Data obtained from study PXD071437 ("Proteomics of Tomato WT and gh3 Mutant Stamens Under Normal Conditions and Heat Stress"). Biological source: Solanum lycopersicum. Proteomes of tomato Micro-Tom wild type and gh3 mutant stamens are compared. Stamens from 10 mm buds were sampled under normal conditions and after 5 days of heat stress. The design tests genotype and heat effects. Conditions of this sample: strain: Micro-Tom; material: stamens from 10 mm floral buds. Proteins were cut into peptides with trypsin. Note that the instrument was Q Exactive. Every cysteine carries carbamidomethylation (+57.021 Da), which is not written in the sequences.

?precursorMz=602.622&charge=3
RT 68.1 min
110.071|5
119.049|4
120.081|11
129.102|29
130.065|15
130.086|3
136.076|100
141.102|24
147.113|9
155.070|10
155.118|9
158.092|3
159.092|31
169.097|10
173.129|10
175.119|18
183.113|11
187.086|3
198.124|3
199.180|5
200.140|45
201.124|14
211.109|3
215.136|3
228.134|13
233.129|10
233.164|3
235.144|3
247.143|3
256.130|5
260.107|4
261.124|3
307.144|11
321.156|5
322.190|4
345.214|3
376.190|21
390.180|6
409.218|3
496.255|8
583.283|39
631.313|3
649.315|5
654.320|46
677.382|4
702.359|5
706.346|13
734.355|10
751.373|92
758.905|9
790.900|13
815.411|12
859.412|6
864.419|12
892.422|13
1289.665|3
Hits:
1. KYDLEGWYPASSAYR (99%)
Mods: none
Monoisotopic mass: 1804.8420 Da
Share of listed intensity explained: 62%
Cleavages seen: 9 of 14
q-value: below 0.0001
Protein's organism: Solanum lycopersicum
Precursor neutral mass: 1804.844 Da
Residues whose order the peaks leave open: K1-E5, A13-Y14
Ions assigned: {"imm Y": 136.076, "y7": 751.373, "y6": 654.320, "y5": 583.283, "imm W": 159.092, "int. PA-28": 141.102, "y7(2+)": 376.190, "y1": 175.119, "b7": 892.422, "b6": 706.346, "a7": 864.419, "y7-17": 734.355, "int. YP-28": 233.129, "int. PA": 169.097, "y4": 496.255, "y2-17": 321.156, "b5": 649.315, "int. PAS": 256.130, "b5-18": 631.313, "y1-17": 158.092, "y3": 409.218, "int. YP": 261.124}